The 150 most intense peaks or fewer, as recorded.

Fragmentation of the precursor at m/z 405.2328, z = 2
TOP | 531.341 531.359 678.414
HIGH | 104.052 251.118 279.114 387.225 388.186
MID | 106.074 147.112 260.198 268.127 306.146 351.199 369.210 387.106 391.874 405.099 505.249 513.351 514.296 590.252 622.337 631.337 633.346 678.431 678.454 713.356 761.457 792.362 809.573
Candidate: MFGTILK
Match probability: 0.90
Modifications: none | Molecular formula: C38H64N8O9S | Calculated monoisotopic mass: 808.4517 Da | Precursor mass error: -0.8 ppm | Explained intensity: 44% | Backbone bonds with an ion: 4 of 6 | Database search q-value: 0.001 | Measured neutral mass: 808.451 Da
Peak identities: 147.112 [y1]; 260.198 [y2]; 531.341 [y5]; 678.414 [y6]; 279.114 [b2]; 251.118 [a2]; 104.052 [imm M]

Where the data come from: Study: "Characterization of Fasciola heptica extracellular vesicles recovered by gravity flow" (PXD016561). organism=Fasciola hepatica. For digestion, trypsin was used.